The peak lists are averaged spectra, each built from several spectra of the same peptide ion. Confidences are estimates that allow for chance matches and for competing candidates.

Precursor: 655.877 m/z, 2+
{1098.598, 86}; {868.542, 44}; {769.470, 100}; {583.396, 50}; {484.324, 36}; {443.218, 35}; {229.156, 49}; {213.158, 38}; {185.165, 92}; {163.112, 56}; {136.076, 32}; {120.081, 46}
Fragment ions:
a2	185.165
b2	213.158
y2	229.156
b4	443.218
y4	484.324
y5	583.396
y6	769.470
y7	868.542
y9	1098.598
Top hit: IVDDVWVVRPL
ID confidence: confident
Molecular formula: C62H99N15O16
Theoretical neutral mass: 1309.7394 Da
Protein: Acid phosphatase type 7 (ACP7, Q6ZNF0)
Location: 421-431
Species: Homo sapiens

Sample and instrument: The sample was sourced from Homo sapiens. Frag. method: HCD.